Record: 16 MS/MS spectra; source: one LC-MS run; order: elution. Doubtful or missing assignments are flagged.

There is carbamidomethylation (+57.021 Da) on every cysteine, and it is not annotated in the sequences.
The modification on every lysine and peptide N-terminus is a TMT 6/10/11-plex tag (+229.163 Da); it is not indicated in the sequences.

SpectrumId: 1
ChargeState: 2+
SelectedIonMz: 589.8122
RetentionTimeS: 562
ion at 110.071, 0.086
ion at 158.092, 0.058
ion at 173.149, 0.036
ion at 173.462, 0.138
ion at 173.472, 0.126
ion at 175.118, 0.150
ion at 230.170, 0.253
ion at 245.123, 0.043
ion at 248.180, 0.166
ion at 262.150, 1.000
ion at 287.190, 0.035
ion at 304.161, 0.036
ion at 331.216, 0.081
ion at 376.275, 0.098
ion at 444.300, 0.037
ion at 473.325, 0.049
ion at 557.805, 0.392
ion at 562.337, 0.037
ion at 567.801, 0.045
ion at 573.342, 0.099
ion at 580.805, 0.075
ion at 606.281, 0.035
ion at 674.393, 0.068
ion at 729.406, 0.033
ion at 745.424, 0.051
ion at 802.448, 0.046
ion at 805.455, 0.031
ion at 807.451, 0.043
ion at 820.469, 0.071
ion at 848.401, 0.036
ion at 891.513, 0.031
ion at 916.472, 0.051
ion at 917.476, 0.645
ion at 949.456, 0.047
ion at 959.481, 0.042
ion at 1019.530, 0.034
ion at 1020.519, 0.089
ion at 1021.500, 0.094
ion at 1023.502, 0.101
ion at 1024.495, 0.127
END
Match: TIETAGN[Deamidated]SR
Reliability: very strong
PTMs: deamidation on N7
Theoretical neutral mass: 1177.6142 Da
Measured neutral mass: 1177.610 Da
Assigned peaks: y1-NH3 (158.092), y1 (175.118), whole tag (230.170), y2-NH3 (245.123), y2 (262.150), b1 (331.216), b2 (444.300), b3 (573.342), parent-H2O²⁺ (580.805), y6 (606.281), b4 (674.393), b5 (745.424), b6 (802.448), y8 (848.401), b7 (917.476)

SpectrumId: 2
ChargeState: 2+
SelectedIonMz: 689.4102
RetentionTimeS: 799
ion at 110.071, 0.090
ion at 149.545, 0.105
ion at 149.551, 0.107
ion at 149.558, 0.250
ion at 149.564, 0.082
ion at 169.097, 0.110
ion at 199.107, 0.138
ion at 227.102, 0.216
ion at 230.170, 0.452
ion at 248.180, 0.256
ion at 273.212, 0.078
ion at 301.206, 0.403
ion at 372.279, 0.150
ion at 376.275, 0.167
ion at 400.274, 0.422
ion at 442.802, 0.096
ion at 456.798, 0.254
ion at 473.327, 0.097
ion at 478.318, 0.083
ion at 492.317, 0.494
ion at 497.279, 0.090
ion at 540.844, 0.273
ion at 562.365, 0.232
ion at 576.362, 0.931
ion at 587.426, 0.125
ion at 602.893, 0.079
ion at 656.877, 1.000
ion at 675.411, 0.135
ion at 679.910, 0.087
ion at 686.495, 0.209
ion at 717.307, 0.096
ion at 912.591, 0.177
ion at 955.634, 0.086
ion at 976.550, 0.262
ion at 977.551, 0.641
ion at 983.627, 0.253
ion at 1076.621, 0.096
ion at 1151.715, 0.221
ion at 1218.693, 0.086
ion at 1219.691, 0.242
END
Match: no confident match
Measured neutral mass: 1376.806 Da

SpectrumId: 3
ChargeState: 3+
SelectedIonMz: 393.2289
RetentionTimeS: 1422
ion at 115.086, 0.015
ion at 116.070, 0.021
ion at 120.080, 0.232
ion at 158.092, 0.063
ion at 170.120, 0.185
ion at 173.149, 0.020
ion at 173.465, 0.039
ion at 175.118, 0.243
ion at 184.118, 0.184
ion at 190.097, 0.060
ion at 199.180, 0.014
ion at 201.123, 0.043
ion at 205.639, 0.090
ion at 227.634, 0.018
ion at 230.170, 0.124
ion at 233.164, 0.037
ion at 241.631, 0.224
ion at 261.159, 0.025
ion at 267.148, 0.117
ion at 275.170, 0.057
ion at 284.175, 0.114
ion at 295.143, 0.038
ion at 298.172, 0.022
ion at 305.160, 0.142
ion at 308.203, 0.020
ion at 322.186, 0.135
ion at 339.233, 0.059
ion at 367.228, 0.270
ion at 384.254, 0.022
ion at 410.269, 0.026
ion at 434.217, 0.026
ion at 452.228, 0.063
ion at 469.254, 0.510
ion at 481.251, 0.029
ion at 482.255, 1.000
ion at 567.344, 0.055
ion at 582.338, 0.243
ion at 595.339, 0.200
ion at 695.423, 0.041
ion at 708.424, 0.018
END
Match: HDLIFFR as its M+1 isotope
Reliability: strong
Close rivals: HDLLFFR as its M+1 isotope, very weak
PTMs: only the fixed ones
Theoretical neutral mass: 1175.6654 Da
Measured neutral mass: 1176.665 Da (M+1 peak)
Assigned peaks for the first candidate: Imm-F (120.080), y1-NH3 (158.092), y1 (175.118), b1²⁺ (184.118), whole tag (230.170), int IF-CO (233.164), b2²⁺ (241.631), int IF (261.159), int FF-CO (267.148), int FF (295.143), b3²⁺ (298.172), y2-NH3 (305.160), y2 (322.186), a1 (339.233), b1 (367.228), y3-NH3 (452.228), y3 (469.254), b2 (482.255), a3 (567.344), y4 (582.338), b3 (595.339), y5 (695.423), b4 (708.424)

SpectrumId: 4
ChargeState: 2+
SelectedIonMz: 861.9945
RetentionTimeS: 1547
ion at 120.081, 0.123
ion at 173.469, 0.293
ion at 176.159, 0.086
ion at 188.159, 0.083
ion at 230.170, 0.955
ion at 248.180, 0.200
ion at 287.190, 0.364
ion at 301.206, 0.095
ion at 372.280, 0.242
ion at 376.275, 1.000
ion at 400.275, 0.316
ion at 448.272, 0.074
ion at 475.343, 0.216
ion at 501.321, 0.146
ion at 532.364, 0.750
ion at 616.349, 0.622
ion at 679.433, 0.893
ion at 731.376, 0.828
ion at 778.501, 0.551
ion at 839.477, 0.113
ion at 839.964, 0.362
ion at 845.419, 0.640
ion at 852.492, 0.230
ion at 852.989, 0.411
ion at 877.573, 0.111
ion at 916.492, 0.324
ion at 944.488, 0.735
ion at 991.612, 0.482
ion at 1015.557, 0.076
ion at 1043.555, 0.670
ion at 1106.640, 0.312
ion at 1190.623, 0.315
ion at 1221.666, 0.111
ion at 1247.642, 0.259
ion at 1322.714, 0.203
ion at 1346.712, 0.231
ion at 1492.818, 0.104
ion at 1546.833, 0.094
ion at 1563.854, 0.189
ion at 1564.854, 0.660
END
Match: GITDDNVVFGVK as its M+1 isotope
Reliability: very strong
PTMs: only the fixed ones
Theoretical neutral mass: 1720.9765 Da
Measured neutral mass: 1721.974 Da (M+1 peak)
Assigned peaks: Imm-F (120.081), whole tag (230.170), b1 (287.190), a2 (372.280), y1 (376.275), b2 (400.275), y2 (475.343), b3 (501.321), y3 (532.364), b4 (616.349), y4 (679.433), b5 (731.376), y5 (778.501), b6 (845.419), parent-H2O²⁺ (852.492), parent-NH3²⁺ (852.989), y6 (877.573), a7 (916.492), b7 (944.488), y7 (991.612), a8 (1015.557), b8 (1043.555), y8 (1106.640), b9 (1190.623), y9 (1221.666), b10 (1247.642), y10 (1322.714), b11 (1346.712)

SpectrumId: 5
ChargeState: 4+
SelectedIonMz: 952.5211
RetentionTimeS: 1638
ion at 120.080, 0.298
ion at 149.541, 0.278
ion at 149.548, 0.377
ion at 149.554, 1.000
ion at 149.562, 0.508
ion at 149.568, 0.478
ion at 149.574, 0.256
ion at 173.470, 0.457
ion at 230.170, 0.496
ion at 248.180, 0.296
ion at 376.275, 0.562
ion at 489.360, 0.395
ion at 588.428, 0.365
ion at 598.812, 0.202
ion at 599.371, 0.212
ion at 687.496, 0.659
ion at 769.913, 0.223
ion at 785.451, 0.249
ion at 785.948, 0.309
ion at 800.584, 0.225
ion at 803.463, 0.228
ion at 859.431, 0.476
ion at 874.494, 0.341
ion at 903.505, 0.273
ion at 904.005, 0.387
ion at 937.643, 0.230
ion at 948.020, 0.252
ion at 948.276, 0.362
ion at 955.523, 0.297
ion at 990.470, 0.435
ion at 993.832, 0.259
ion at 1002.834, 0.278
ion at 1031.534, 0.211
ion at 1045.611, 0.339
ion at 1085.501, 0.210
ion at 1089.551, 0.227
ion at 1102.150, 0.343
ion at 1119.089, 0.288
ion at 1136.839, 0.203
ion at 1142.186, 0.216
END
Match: SNVVDDMVEANTVLYKPGEHPDHIVVIK as its M+1 isotope
Reliability: moderate
Close rivals: SNVVDDMVEAN[Deamidated]TVLYKPGEHPDHIVVIK, very weak
Measured neutral mass: 3806.055 Da (M+1 peak)
Assigned peaks for the first candidate: whole tag (230.170), y1 (376.275), y2 (489.360), y3 (588.428), y4 (687.496), y12²⁺ (785.451), y12²⁺ isotope (785.948), y5 (800.584), b6 (859.431), y6 (937.643), parent-NH3⁴⁺ (948.020), parent-NH3⁴⁺ isotope (948.276), b7 (990.470), b23³⁺ (1002.834), y14²⁺ (1045.611), b8 (1089.551), y15²⁺ (1102.150), b16²⁺ (1119.089)

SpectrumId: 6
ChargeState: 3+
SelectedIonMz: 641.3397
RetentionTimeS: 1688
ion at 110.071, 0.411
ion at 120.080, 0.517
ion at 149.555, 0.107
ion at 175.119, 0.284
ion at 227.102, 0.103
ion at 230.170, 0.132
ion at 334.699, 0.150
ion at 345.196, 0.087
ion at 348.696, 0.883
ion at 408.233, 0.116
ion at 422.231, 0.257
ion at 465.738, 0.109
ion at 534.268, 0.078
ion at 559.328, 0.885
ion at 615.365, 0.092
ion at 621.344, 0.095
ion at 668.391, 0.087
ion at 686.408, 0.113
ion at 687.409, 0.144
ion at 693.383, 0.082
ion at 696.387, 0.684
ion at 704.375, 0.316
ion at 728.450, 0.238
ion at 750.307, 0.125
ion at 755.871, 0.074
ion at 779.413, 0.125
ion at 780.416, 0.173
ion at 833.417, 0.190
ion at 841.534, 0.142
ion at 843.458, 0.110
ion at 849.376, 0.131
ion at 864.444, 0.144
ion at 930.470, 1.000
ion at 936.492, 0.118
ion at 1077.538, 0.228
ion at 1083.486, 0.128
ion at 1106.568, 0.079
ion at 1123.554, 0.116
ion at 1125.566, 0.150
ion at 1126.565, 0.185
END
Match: TIDHFFPEGIMVER as its M+2 isotope
Reliability: strong
PTMs: only the fixed ones
Theoretical neutral mass: 1918.9814 Da
Measured neutral mass: 1920.997 Da (M+2 peak)
Assigned peaks: Imm-H (110.071), Imm-F (120.080), y1 (175.119), int PE (227.102), whole tag (230.170), b4²⁺ (348.696), b5²⁺ (422.231), y8²⁺ (465.738), y4 (534.268), b3 (559.328), a4 (668.391), b4 (696.387), y6 (704.375), y7 (833.417), b5 (843.458), y8 (930.470), y9 (1077.538)

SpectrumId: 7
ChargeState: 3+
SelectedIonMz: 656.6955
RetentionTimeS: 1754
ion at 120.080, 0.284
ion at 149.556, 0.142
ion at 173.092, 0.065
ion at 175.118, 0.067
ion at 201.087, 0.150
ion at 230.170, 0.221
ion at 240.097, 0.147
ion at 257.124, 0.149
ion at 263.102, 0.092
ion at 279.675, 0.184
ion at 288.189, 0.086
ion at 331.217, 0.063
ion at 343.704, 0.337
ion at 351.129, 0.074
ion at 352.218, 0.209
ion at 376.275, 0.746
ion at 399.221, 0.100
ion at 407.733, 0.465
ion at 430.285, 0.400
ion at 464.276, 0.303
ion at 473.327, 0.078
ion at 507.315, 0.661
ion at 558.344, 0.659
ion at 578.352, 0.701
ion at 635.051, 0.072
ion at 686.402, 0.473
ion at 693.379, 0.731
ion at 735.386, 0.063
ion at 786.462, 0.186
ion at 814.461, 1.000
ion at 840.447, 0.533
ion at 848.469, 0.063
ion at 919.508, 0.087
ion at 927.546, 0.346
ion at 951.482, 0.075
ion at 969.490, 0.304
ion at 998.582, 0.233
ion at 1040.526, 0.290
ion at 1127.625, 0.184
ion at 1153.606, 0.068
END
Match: TVQQQLAEFDAMK as its M+1 isotope
Reliability: very strong
PTMs: only the fixed ones
Theoretical neutral mass: 1966.0599 Da
Measured neutral mass: 1967.065 Da (M+1 peak)
Assigned peaks: Imm-F (120.080), int AE-CO (173.092), int AE (201.087), whole tag (230.170), int QQ (257.124), int FD (263.102), b1 (331.217), y1 (376.275), b2 (430.285), y2 (507.315), b3 (558.344), y3 (578.352), b4 (686.402), y4 (693.379), a5 (786.462), b5 (814.461), y5 (840.447), b6 (927.546), y6-H2O (951.482), y6 (969.490), b7 (998.582), y7 (1040.526), b8 (1127.625), y8 (1153.606)

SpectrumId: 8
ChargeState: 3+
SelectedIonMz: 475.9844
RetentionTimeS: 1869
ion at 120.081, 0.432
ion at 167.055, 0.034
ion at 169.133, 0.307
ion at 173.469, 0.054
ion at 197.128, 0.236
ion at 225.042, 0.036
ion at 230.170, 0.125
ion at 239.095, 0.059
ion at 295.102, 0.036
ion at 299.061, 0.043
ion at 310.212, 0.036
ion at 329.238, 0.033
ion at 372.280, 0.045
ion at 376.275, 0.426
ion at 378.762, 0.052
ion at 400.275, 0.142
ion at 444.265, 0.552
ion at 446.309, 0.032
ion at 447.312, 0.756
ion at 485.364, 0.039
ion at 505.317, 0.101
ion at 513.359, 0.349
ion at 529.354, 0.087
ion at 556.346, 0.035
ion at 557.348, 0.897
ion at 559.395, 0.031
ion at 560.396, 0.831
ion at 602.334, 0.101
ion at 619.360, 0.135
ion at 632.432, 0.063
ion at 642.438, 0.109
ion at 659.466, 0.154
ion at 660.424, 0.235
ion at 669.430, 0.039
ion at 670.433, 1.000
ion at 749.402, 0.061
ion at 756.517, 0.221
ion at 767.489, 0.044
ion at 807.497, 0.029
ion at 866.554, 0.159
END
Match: VN[Deamidated]LIPVIAK
Reliability: very strong
PTMs: deamidation on N2
Theoretical neutral mass: 1424.9372 Da
Measured neutral mass: 1424.931 Da
Assigned peaks: int PV-CO (169.133), int PV (197.128), whole tag (230.170), int IPV (310.212), b1 (329.238), y1 (376.275), y5²⁺ (378.762), b2 (444.265), y2 (447.312), a3 (529.354), b3 (557.348), y3 (560.396), y4-NH3 (642.438), y4 (659.466), b4 (670.433), y5 (756.517), b5 (767.489), b6 (866.554)

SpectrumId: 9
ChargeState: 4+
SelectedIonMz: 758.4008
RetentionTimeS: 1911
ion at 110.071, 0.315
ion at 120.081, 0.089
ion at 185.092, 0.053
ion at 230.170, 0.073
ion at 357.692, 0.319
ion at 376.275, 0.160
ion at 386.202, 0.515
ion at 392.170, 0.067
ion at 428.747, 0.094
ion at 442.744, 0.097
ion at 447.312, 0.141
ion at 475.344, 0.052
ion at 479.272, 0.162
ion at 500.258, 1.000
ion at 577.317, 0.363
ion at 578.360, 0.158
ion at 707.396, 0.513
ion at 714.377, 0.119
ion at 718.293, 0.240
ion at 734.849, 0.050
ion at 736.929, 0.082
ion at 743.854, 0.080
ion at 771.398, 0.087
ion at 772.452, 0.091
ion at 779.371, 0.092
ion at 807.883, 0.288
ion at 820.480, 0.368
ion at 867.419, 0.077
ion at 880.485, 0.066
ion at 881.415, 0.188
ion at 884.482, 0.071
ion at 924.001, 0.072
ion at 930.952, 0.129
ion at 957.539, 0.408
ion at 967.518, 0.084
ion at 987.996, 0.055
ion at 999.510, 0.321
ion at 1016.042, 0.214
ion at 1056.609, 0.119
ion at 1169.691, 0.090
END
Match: AFEHGLDPSSSEAGFVLVHIEMAK as its M+1 isotope
Reliability: very strong
PTMs: only the fixed ones
Theoretical neutral mass: 3028.5734 Da
Measured neutral mass: 3029.574 Da (M+1 peak)
Assigned peaks: Imm-H (110.071), Imm-F (120.081), int PS (185.092), whole tag (230.170), b4²⁺ (357.692), y1 (376.275), b5²⁺ (386.202), b6²⁺ (442.744), y2 (447.312), y6²⁺ (479.272), b7²⁺ (500.258), b3 (577.317), y4 (707.396), b4 (714.377), b12-H2O²⁺ (734.849), y11²⁺ (736.929), b12²⁺ (743.854), b5 (771.398), y12²⁺ (772.452), b13²⁺ (779.371), b14²⁺ (807.883), y5 (820.480), y14²⁺ (880.485), b15²⁺ (881.415), b6 (884.482), y15²⁺ (924.001), b16²⁺ (930.952), y6 (957.539), y16²⁺ (967.518), b7 (999.510), y17²⁺ (1016.042), y7 (1056.609), y8 (1169.691)

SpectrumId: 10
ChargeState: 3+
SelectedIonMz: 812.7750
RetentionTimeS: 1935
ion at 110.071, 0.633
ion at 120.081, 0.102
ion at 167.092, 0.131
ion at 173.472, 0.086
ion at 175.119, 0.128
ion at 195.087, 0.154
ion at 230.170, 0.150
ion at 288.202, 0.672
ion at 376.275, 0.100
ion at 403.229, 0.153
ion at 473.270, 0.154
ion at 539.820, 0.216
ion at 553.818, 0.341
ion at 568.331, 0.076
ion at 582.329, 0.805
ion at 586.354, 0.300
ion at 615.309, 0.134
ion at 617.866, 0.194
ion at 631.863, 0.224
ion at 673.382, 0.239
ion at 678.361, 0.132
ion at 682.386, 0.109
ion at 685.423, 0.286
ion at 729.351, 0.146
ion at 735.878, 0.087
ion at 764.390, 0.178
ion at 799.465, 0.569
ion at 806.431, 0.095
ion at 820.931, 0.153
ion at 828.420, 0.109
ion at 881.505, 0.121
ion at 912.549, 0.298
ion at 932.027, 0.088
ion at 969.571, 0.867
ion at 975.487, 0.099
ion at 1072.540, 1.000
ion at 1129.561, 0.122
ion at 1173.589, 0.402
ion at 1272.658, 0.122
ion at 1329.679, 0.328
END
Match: GWIVNLGHGVTPFVNPDDLR as its M+1 isotope
Reliability: very strong
PTMs: only the fixed ones
Theoretical neutral mass: 2434.2960 Da
Measured neutral mass: 2435.303 Da (M+1 peak)
Assigned peaks: Imm-H (110.071), Imm-F (120.081), int GH-CO (167.092), y1 (175.119), int GH (195.087), whole tag (230.170), y2 (288.202), y3 (403.229), b2 (473.270), b8²⁺ (553.818), b9²⁺ (582.329), b3 (586.354), y5 (615.309), b10²⁺ (631.863), b11-H2O²⁺ (673.382), b11²⁺ (682.386), b4 (685.423), y6 (729.351), b5 (799.465), parent-H2O³⁺ (806.431), y7 (828.420), b6 (912.549), b7 (969.571), y8 (975.487), y9 (1072.540), y10 (1173.589), y11 (1272.658), y12 (1329.679)

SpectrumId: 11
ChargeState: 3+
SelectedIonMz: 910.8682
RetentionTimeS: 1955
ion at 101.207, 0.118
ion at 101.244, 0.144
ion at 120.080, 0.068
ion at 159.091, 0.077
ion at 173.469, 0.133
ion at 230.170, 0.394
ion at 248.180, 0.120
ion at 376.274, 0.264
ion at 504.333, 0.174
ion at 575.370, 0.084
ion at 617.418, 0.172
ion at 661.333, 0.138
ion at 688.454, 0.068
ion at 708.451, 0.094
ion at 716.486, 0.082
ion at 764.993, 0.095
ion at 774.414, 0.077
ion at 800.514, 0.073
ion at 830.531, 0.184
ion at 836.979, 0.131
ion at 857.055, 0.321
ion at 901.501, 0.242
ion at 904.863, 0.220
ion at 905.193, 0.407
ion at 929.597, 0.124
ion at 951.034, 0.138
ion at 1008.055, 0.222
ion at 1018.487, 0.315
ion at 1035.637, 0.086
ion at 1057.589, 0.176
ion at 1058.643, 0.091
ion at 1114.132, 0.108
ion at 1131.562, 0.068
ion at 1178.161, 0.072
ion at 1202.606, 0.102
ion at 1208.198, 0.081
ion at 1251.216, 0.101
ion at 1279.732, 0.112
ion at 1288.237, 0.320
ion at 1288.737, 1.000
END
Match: SSQELEDLALKEVNVLQK
Reliability: very strong
PTMs: only the fixed ones
Theoretical neutral mass: 2729.5783 Da
Measured neutral mass: 2729.583 Da
Assigned peaks: whole tag (230.170), y1 (376.274), y2 (504.333), y3 (617.418), b4 (661.333), y8²⁺ (708.451), y4 (716.486), y9²⁺ (764.993), b5 (774.414), y10²⁺ (800.514), y5 (830.531), b11²⁺ (836.979), y11²⁺ (857.055), b12²⁺ (901.501), parent-H2O³⁺ (904.863), parent-NH3³⁺ (905.193), y6 (929.597), b13²⁺ (951.034), b14²⁺ (1008.055), b7 (1018.487), y14²⁺ (1035.637), b15²⁺ (1057.589), y7 (1058.643), b16²⁺ (1114.132), b8 (1131.562), b17²⁺ (1178.161), b9 (1202.606)

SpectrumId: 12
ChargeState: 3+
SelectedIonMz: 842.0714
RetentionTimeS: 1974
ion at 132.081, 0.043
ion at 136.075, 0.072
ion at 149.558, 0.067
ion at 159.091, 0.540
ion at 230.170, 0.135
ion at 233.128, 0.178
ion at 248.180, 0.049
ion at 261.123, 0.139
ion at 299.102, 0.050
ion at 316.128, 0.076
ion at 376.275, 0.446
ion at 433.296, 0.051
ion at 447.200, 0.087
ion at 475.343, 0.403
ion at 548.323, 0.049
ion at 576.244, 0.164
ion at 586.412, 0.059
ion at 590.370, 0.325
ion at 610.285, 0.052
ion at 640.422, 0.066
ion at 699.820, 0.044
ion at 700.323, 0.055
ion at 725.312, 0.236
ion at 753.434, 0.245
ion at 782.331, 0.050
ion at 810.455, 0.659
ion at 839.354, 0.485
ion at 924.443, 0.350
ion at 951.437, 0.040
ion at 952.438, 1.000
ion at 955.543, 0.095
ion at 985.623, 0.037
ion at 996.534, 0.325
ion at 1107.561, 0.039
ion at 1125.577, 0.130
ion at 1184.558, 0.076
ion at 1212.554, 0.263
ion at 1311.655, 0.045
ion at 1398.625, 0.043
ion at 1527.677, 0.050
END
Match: CGYN[Deamidated]GGLPYWEWGYDVK as its M+1 isotope
Reliability: strong
PTMs: deamidation on N4
Theoretical neutral mass: 2522.1982 Da
Measured neutral mass: 2523.192 Da (M+1 peak)
Assigned peaks: Imm-Y (136.075), Imm-W (159.091), whole tag (230.170), int PY-CO (233.128), int PY (261.123), int WE (316.128), y1 (376.275), int PYW (447.200), y2 (475.343), int PYWE (576.244), y3 (590.370), b3 (610.285), b4 (725.312), y4 (753.434), b5 (782.331), y5 (810.455), b6 (839.354), a7 (924.443), b7 (952.438), y6 (996.534), y7-H2O (1107.561), y7 (1125.577), a9 (1184.558), b9 (1212.554), y8 (1311.655), b10 (1398.625), b11 (1527.677)

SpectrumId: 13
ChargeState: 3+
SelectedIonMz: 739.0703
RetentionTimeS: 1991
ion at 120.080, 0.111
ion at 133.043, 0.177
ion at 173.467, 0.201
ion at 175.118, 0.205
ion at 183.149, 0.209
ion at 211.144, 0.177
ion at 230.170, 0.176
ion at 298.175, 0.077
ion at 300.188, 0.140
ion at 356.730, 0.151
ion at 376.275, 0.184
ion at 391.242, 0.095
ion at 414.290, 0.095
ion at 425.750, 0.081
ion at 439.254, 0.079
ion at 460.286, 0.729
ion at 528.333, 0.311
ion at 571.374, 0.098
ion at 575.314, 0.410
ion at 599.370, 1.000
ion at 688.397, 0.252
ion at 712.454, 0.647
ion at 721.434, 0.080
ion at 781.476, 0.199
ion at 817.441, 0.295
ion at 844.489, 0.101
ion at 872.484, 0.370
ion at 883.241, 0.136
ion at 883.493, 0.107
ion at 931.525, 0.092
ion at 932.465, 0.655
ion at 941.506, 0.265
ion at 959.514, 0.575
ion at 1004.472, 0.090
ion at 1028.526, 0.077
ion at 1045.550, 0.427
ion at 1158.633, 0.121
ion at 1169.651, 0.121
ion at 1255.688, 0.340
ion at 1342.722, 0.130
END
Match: ALNALCSPLIDELN[Deamidated]TALR as its M+1 isotope
Reliability: strong
PTMs: deamidation on N14
Theoretical neutral mass: 2213.1929 Da
Measured neutral mass: 2214.189 Da (M+1 peak)
Assigned peaks: Imm-C(cam) (133.043), y1 (175.118), int PL-CO (183.149), int PL (211.144), whole tag (230.170), int SPL (298.175), b2 (414.290), int PLID (439.254), y4 (460.286), b3 (528.333), a4 (571.374), y5 (575.314), b4 (599.370), y6 (688.397), b5 (712.454), y7 (817.441), a6 (844.489), b6 (872.484), a7 (931.525), y8 (932.465), b7-H2O (941.506), b7 (959.514), y9-NH3 (1028.526), y9 (1045.550), y10 (1158.633), b9 (1169.651), y11 (1255.688), y12 (1342.722)

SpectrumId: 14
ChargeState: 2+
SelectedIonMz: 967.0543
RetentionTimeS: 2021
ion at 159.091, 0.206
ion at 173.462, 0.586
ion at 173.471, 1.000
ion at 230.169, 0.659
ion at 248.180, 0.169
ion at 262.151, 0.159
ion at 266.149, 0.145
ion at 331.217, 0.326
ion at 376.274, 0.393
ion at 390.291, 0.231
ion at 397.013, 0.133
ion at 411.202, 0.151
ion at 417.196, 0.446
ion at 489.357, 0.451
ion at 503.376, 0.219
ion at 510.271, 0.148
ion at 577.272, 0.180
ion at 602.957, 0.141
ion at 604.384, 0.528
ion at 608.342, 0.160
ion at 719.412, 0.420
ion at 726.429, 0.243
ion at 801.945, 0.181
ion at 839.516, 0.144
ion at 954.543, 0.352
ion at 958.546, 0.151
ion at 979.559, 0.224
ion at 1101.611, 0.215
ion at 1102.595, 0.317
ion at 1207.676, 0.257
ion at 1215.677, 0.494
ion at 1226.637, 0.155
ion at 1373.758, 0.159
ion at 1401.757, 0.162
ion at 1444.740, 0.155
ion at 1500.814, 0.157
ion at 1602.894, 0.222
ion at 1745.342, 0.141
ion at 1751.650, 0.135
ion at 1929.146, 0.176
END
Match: TPQAVLDFLN[Deamidated]DLK
Reliability: very strong
PTMs: deamidation on N10
Theoretical neutral mass: 1932.0974 Da
Measured neutral mass: 1932.094 Da
Assigned peaks: whole tag (230.169), b1 (331.217), y1 (376.274), y2 (489.357), y3 (604.384), y4 (719.412), b5 (726.429), y12²⁺ (801.945), b6 (839.516), b7 (954.543), parent-NH3²⁺ (958.546), y6 (979.559), b8 (1101.611), y8 (1207.676), b11 (1444.740), y12 (1602.894)

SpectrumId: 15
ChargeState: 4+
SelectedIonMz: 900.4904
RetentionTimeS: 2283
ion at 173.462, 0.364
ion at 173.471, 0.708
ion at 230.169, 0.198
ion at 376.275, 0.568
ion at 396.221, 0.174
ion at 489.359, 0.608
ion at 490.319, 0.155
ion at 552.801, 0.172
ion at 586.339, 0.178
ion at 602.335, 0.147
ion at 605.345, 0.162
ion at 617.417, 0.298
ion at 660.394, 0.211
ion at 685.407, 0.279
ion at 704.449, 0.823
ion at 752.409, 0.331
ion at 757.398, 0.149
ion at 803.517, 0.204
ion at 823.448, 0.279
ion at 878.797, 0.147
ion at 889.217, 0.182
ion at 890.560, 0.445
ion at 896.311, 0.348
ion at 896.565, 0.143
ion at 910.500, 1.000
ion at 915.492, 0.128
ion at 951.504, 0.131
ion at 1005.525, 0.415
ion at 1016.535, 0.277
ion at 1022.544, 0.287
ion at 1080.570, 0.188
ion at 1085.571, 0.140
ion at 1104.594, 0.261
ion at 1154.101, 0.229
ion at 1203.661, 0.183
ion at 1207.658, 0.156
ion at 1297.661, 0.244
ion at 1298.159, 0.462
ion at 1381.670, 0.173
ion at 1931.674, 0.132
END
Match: EGVAVSAQNVYDKPN[Deamidated]GAFTGEISVSQLK as its M+2 isotope
Reliability: strong
PTMs: deamidation on N15
Theoretical neutral mass: 3595.9342 Da
Measured neutral mass: 3597.932 Da (M+2 peak)
Assigned peaks: whole tag (230.169), y1 (376.275), y2 (489.359), b4 (586.339), y3 (617.417), b5 (685.407), y4 (704.449), y5 (803.517), b13²⁺ (910.500), b15²⁺ (1016.535), b17²⁺ (1080.570), b9 (1085.571), b18²⁺ (1154.101), b21²⁺ (1297.661), b21²⁺ isotope (1298.159)

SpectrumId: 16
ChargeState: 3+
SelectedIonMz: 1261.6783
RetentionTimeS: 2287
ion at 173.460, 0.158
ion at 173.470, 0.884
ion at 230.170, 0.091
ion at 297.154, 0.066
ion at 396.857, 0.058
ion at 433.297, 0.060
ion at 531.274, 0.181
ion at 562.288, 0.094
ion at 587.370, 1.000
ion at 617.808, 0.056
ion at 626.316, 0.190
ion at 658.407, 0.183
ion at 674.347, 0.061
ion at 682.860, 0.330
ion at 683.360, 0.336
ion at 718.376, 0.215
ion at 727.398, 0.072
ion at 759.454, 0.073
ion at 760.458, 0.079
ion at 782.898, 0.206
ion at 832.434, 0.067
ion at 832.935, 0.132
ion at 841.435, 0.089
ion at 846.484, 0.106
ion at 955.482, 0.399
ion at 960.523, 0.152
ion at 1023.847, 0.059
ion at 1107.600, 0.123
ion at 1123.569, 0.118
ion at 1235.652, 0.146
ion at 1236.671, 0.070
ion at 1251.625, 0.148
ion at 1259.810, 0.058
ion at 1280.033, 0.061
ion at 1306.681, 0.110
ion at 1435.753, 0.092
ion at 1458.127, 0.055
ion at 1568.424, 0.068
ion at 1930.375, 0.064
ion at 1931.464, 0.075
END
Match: DWPVNNPAQLAEVLSALEAVQAQFNSTAPGGK as its M+2 isotope
Reliability: strong
PTMs: only the fixed ones
Theoretical neutral mass: 3779.9888 Da
Measured neutral mass: 3782.013 Da (M+2 peak)
Assigned peaks: whole tag (230.170), int PAQ (297.154), y2 (433.297), b2 (531.274), y4 (587.370), y5 (658.407), b4 (727.398), y6 (759.454), y6 isotope (760.458), b5 (841.435), y7 (846.484), b6 (955.482), y8 (960.523), y9 (1107.600), b8 (1123.569), y10 (1235.652), b9 (1251.625), y11 (1306.681), b11 (1435.753)

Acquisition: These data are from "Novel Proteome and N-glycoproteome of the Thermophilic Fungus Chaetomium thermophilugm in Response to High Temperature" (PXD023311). The sample originates from Thermochaetoides thermophila. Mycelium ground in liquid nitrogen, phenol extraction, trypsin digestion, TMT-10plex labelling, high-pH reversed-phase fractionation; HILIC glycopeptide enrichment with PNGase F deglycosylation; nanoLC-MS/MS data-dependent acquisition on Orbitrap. Sample conditions: strain: CGMCC 3.17990; material: mycelium; medium: CCM medium; time: 3 days growth; temperature: 30, 50 and 55 °C mixed in one TMT set; fraction: 2. Proteins were proteolysed with trypsin. Instrument: Q Exactive Plus; fragmentation: HCD.